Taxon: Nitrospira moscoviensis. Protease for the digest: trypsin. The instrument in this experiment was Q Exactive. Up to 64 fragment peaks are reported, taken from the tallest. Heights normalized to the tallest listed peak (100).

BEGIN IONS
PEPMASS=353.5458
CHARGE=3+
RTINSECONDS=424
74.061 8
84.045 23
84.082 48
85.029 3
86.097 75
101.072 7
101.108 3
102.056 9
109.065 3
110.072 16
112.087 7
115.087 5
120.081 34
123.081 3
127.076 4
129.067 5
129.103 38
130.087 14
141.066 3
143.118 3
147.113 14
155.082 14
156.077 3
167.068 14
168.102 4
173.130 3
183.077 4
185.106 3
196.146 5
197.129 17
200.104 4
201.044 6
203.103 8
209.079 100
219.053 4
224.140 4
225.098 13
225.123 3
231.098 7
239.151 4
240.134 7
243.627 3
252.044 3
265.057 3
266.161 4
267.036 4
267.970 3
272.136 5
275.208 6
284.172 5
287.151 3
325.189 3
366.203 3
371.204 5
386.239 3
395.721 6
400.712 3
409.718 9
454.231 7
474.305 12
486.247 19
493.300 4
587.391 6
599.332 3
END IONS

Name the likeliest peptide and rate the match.
QLTEIAQKK
Estimated probability: 98%

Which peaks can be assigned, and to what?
{"74.06": "y1^2", "84.05": "Imm-E-H2O", "84.08": "Imm-K-NH3", "86.10": "Imm-L/I", "101.07": "a1", "101.11": "Imm-K", "102.06": "Imm-E", "129.10": "y1-H2O", "130.09": "y1-NH3", "147.11": "y1", "224.14": "b2-H2O", "225.12": "b2-NH3", "275.21": "y2", "325.19": "b3-H2O", "386.24": "y3-NH3", "454.23": "b4-H2O", "474.31": "y4", "587.39": "y5"}